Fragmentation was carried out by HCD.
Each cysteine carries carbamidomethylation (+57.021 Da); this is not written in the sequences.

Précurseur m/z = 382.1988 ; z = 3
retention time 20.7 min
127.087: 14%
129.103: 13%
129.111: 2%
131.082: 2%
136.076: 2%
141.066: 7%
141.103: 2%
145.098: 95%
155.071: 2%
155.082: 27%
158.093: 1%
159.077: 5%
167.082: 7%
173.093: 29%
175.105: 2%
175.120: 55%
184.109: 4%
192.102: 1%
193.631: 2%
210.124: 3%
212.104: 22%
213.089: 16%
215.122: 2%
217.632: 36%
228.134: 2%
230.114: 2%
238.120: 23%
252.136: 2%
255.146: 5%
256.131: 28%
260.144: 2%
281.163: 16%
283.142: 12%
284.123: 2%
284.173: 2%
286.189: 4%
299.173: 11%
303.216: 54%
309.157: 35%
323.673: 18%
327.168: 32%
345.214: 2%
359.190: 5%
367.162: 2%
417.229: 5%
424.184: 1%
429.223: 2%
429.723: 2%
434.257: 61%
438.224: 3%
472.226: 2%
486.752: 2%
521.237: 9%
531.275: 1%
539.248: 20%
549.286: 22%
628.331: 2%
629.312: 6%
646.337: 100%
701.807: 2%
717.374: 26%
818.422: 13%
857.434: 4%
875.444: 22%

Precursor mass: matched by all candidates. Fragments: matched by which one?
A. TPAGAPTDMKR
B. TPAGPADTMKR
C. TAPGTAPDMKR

C, namely TAPGTAPDMKR.

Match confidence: 99%
Peak annotations: y1 = 175.12 | y2 = 303.22 | y3 = 434.26 | y3++ = 217.63 | y4 = 549.29 | y5 = 646.34 | y5++ = 323.67 | y6 = 717.37 | y6++ = 359.19 | y7 = 818.42 | y8 = 875.44 | y8++ = 438.22 | y9++ = 486.75 | b2 = 173.09 | b4 = 327.17 | y1-NH3 = 158.09 | y2-NH3 = 286.19 | y3-NH3 = 417.23 | y4-H2O = 531.28 | y5-H2O = 628.33 | y5-NH3 = 629.31 | y8-H2O = 857.43 | y8-H2O++ = 429.22 | b2-H2O = 155.08 | b3-H2O = 252.14 | b4-H2O = 309.16 | a2 = 145.10 | a4 = 299.17 | internal GT-CO = 131.08 | internal GT-H2O = 141.07 | internal GT = 159.08 | internal GTA-H2O = 212.10 | internal PD = 213.09 | internal GTA = 230.11 | internal PGT-H2O = 238.12 | internal PGT = 256.13 | internal MK = 260.14 | internal APD = 284.12 | internal PDMK = 472.23 | internal PGTAPD = 539.25 | y8-H2O++ 13C = 429.72